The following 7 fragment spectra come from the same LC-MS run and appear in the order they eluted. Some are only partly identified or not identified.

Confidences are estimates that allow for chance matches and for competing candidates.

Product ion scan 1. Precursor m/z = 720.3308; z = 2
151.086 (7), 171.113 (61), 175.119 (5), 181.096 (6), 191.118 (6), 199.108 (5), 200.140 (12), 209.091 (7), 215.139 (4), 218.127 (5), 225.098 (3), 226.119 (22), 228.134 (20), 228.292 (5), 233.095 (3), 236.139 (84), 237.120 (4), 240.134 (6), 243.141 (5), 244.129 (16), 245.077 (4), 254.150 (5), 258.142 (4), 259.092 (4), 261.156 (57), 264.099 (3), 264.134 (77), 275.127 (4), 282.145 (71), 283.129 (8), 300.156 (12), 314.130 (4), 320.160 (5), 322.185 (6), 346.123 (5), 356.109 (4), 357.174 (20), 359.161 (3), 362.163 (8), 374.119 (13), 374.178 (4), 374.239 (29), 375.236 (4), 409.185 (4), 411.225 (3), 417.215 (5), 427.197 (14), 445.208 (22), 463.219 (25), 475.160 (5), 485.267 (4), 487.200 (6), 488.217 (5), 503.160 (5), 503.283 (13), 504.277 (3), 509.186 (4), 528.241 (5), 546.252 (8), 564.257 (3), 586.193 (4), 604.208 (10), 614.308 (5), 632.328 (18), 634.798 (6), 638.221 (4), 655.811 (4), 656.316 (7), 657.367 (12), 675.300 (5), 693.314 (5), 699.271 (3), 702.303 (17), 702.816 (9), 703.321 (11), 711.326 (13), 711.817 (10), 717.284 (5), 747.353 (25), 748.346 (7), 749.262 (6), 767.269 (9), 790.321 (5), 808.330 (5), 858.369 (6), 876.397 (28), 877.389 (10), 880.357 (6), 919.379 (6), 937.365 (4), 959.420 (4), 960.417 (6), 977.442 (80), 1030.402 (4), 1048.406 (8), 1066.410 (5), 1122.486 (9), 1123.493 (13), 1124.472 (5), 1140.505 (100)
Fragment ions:
y2+: 261.156
y3+: 374.239
y4+: 503.283
y5+: 632.328
y6+: 747.353
y6++: 374.178
y7+: 876.397
y8+: 977.442
y9+: 1140.505
y10++: 634.798
b2+: 300.156
b3+: 463.219
b4+: 564.257
b5+: 693.314
b6+: 808.330
b7+: 937.365
b8+: 1066.410
y2-NH3+: 244.129
y4-H2O+: 485.267
y5-H2O+: 614.308
y7-H2O+: 858.369
y8-H2O+: 959.420
y8-NH3+: 960.417
y9-H2O+: 1122.486
y9-NH3+: 1123.493
b2-H2O+: 282.145
b2-NH3+: 283.129
b3-H2O+: 445.208
b4-H2O+: 546.252
b5-H2O+: 675.300
b6-H2O+: 790.321
b7-H2O+: 919.379
b8-H2O+: 1048.406
parent-H2O++: 711.326
parent-NH3++: 711.817
int LN-CO: 200.140
int LN: 228.134
int ED: 245.077
int EE: 259.092
int TED: 346.123
int EDE-H2O: 356.109
int ELN: 357.174
int EDE: 374.119
int DEEL: 487.200
int EDEE: 503.160
int YTED: 509.186
Candidate: (+42.01)-EKYTEDEELNK (confidence 90%)
Order not fixed by the main ion series: N10-K11

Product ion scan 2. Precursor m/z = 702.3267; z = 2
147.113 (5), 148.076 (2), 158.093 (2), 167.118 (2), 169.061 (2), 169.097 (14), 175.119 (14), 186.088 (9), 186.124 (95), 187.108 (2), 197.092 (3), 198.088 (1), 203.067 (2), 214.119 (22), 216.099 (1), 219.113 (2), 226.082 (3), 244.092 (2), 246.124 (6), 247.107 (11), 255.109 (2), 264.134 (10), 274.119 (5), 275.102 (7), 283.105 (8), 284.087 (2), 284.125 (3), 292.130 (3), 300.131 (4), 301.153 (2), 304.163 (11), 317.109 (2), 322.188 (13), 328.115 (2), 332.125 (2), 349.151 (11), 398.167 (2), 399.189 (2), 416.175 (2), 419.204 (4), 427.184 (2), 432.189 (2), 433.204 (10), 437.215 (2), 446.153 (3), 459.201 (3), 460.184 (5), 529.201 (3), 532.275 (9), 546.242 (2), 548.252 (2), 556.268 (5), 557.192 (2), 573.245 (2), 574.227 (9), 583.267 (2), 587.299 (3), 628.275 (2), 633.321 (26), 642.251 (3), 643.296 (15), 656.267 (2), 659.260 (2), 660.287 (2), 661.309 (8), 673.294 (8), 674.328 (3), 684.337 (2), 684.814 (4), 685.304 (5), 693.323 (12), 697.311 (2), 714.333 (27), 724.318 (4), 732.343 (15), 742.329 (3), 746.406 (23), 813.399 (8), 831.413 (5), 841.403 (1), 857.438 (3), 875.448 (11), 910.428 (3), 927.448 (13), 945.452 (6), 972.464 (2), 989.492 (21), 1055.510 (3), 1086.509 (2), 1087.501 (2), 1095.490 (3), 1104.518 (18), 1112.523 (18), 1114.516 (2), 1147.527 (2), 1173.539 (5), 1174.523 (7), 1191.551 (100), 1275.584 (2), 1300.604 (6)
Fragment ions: no ion series assigned
Candidate: not identified

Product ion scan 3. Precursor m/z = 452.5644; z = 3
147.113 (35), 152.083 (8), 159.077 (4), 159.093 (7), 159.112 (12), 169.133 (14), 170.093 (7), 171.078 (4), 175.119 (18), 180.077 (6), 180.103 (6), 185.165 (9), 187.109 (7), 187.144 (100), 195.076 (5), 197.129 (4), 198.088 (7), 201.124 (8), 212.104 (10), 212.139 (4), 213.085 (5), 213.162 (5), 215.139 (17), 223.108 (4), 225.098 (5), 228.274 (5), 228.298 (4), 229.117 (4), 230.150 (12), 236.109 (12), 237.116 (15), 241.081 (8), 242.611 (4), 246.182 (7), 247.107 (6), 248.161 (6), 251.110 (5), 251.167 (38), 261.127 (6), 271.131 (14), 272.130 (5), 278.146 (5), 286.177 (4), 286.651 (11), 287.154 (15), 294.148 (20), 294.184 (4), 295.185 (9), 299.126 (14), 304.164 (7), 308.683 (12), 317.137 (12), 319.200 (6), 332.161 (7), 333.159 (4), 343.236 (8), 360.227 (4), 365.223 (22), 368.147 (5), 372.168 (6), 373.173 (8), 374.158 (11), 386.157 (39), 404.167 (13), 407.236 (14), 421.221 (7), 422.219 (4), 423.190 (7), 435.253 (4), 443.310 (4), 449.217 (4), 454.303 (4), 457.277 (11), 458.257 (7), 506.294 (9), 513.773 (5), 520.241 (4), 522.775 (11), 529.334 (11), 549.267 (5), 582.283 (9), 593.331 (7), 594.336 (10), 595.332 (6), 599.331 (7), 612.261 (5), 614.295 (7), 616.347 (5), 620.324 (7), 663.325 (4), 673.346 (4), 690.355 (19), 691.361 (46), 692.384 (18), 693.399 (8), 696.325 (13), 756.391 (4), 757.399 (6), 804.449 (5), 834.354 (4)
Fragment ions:
y1+: 147.113
y2+: 294.148
y3+: 407.236
y4+: 506.294
y5+: 593.331
y6+: 756.391
b1+: 180.077
b2+: 317.137
b3+: 404.167
b4++: 251.110
y2-CH4SO+: 230.150
y3-CH4SO+: 343.236
y5-CH4SO+: 529.334
b2-H2O+: 299.126
b3-H2O+: 386.157
b5-H2O+: 582.283
b6-H2O++: 373.173
b9-H2O++: 522.775
a1+: 152.083
int HSPV: 421.221
Candidate: (+42.01)-HHSPVYSVIM(+15.99)K (confidence 90%)
Order not fixed by the main ion series: none

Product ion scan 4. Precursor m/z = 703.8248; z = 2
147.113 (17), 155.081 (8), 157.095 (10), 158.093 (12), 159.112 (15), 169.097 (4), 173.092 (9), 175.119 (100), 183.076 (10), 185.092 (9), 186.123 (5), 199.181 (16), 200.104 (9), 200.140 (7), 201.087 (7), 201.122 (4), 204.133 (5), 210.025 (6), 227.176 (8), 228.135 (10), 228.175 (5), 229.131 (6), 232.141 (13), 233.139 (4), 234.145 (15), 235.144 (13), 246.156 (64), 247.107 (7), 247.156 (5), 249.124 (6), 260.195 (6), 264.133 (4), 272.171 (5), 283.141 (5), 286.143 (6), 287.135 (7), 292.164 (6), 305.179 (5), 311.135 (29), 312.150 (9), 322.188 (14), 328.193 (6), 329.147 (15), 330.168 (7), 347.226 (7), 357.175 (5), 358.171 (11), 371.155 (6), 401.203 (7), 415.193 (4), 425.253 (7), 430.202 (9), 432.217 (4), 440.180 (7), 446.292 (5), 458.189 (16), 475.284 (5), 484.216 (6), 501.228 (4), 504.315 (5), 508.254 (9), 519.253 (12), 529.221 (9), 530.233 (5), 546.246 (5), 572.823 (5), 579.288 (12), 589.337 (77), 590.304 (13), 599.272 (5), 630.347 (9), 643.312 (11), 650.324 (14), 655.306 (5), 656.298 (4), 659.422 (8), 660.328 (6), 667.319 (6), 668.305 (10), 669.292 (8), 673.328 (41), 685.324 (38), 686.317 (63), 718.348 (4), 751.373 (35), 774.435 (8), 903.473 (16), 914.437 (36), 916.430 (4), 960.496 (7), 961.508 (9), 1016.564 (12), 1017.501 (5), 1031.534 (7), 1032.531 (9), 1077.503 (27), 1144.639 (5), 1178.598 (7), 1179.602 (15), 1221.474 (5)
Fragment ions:
y1+: 175.119
y2+: 322.188
y4+: 508.254
y5+: 579.288
y6+: 650.324
y7+: 751.373
y8+: 914.437
y9+: 1077.503
b2+: 201.087
b3+: 329.147
y1-NH3+: 158.093
b2-H2O+: 183.076
b3-H2O+: 311.135
a2+: 173.092
int AAG: 200.104
Candidate: EAQYYTAAGEFR with an M+1 precursor (confidence 99%)
Order not fixed by the main ion series: E1-A2, G9-E10

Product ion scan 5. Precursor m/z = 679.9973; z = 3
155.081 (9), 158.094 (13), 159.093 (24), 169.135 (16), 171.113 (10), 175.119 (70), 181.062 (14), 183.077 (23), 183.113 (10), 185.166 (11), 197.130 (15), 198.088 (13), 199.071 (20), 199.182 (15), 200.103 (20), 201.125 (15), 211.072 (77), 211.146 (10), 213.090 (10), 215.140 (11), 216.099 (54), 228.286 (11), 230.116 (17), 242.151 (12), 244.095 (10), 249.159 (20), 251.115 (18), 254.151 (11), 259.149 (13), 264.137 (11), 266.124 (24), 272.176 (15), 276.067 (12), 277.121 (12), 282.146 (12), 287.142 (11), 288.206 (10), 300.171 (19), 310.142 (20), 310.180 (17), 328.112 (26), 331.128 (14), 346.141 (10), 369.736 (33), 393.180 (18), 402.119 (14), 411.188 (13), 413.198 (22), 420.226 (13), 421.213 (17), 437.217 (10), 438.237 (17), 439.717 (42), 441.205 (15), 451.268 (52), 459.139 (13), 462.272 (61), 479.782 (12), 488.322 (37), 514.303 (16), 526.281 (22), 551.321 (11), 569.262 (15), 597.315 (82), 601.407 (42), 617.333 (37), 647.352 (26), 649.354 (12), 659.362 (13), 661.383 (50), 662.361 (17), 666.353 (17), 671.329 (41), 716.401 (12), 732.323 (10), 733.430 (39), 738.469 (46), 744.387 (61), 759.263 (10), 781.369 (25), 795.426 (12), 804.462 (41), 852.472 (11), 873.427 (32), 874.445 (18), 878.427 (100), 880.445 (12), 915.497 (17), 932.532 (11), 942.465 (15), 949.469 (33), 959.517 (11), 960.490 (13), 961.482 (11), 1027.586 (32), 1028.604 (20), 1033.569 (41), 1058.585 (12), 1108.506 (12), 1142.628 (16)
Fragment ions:
y2+: 310.180
y3+: 438.237
y4+: 551.321
y5+: 666.353
y6+: 781.369
y7+: 878.427
y7++: 439.717
y8+: 949.469
b2+: 266.124
b3+: 413.198
b4+: 526.281
b5+: 597.315
b6+: 744.387
b7+: 873.427
b7++: 437.217
y3-H2O+: 420.226
y3-NH3+: 421.213
b8-H2O+: 942.465
int PDD: 328.112
int PDDIQ: 569.262
int PDDIQY: 732.323
Candidate: HQFLAFESQAPDDIQYK with an M+1 precursor (confidence 99%)
Order not fixed by the main ion series: H1-Q2, S8-Q9, Y16-K17

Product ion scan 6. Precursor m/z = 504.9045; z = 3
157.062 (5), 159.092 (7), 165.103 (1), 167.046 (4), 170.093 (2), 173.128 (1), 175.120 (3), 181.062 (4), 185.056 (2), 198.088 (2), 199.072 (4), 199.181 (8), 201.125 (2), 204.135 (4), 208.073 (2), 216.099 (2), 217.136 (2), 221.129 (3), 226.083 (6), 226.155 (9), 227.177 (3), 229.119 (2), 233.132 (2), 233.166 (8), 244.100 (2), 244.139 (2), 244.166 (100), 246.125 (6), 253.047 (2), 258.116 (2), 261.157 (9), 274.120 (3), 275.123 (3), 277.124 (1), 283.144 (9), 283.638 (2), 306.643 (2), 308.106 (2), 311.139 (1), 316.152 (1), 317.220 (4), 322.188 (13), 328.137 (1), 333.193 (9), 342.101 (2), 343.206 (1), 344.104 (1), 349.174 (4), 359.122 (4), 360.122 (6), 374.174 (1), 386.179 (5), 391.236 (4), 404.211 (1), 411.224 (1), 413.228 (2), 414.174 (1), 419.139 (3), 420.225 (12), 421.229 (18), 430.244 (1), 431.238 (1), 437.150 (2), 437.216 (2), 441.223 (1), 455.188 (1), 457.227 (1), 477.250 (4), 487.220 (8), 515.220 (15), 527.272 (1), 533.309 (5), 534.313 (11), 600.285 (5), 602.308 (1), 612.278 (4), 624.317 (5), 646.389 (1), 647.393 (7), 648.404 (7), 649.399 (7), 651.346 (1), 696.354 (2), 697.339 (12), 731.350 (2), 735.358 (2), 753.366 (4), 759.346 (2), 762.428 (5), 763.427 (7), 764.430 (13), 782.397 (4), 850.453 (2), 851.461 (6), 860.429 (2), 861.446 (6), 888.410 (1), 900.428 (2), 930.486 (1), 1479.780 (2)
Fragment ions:
y2+: 204.135
y3+: 317.220
y4+: 477.250
y5+: 624.317
y6+: 753.366
y7+: 900.428
b3+: 386.179
b4+: 515.220
b4++: 258.116
b5+: 612.278
b5++: 306.643
b6+: 759.346
y6-H2O+: 735.358
a2+: 244.139
a6+: 731.350
Candidate: DRNEPFEFC(+57.02)LGK with an M+1 precursor (confidence 90%)
Order not fixed by the main ion series: D1-N3, G11-K12

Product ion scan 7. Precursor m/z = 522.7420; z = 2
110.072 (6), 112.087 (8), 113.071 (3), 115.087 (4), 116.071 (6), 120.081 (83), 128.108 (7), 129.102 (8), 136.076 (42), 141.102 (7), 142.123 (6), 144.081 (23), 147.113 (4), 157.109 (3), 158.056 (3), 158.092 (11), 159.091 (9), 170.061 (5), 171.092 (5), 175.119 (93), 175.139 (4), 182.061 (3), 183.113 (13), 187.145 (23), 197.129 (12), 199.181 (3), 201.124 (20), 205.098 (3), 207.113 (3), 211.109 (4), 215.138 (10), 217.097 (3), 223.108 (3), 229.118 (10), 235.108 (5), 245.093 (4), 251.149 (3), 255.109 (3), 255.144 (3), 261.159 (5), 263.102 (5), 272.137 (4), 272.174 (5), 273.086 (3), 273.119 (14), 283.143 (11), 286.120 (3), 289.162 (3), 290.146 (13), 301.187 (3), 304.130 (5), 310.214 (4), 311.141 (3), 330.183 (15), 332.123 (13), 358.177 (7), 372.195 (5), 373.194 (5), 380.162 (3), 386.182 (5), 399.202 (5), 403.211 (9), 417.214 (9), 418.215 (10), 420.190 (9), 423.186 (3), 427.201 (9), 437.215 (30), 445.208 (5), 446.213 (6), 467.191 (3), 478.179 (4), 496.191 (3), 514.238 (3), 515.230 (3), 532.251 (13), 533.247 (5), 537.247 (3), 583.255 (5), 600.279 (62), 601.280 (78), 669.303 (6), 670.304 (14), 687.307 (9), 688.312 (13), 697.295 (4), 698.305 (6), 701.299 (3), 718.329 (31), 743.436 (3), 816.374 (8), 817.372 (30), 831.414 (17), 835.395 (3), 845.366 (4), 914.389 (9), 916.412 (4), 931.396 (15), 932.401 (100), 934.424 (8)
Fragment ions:
y1+: 175.119
y2+: 290.146
y3+: 437.215
y4+: 600.279
y5+: 687.307
y7+: 931.396
b2+: 211.109
b3+: 358.177
b4+: 445.208
y1-H2O+: 157.109
y1-NH3+: 158.092
y2-H2O+: 272.137
y2-NH3+: 273.119
y3-NH3+: 420.190
y4-NH3+: 583.255
y5-H2O+: 669.303
y6-H2O+: 816.374
b4-H2O+: 427.201
a2+: 183.113
a3+: 330.183
a4+: 417.214
int D(-18.01)FS: 332.123
immonium R-NH3: 112.087
immonium F: 120.081
immonium Y: 136.076
Candidate: ID(-18.01)FSYFDR (confidence 60%) or IDFS(-18.01)YFDR (confidence 25%) or something unlisted (confidence 15%)
The doubt is over which residue is modified.

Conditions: In terms of species, the sample is from Bombyx mori. The sample: material: whole animal; time: egg, freshly laid (white); stage: egg. Protein cleavage by trypsin. The spectra come from Orbitrap Exploris 480, and fragmentation was by HCD.